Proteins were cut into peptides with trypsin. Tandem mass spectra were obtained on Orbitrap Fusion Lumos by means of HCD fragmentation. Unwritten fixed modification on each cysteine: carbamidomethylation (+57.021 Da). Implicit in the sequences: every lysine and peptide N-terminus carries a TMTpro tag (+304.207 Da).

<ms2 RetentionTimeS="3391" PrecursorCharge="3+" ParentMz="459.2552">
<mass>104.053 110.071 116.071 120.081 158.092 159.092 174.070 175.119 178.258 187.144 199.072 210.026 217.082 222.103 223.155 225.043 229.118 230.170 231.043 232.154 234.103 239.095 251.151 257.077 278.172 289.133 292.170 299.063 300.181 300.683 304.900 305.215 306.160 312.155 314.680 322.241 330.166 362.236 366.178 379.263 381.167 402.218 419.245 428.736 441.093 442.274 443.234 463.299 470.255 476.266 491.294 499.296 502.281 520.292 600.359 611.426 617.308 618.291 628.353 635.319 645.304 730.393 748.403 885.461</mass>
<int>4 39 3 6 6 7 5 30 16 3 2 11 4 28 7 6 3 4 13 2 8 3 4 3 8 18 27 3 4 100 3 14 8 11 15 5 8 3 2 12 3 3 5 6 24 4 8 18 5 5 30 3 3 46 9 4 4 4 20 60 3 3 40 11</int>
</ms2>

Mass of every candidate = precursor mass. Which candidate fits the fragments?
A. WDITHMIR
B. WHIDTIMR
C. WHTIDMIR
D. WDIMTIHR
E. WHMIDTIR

Best fit: B
Matching b and y ions: 5 for A, 12 for B, 8 for C, 4 for D and 7 for E.

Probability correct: 0.99
Labelled peaks:
m/z 104.053: M immonium
m/z 110.071: H immonium
m/z 158.092: y1-NH3
m/z 159.092: W immonium
m/z 175.119: y1
m/z 199.072: int. DT-H2O
m/z 217.082: int. DT
m/z 223.155: int. HI-CO
m/z 229.118: int. ID
m/z 251.151: int. HI
m/z 289.133: y2-NH3
m/z 305.215: tag ion
m/z 306.160: y2
m/z 312.155: int. IDT-H2O
m/z 314.680: b2²⁺
m/z 330.166: int. IDT
m/z 366.178: int. HID
m/z 402.218: y3-NH3
m/z 419.245: y3
m/z 428.736: b4²⁺
m/z 443.234: y7²⁺
m/z 463.299: a1
m/z 470.255: b5-H2O²⁺
m/z 491.294: b1
m/z 502.281: y4-H2O
m/z 520.292: y4
m/z 600.359: a2
m/z 617.308: y5-H2O
m/z 618.291: y5-NH3
m/z 628.353: b2
m/z 635.319: y5
m/z 730.393: y6-H2O
m/z 748.403: y6
m/z 885.461: y7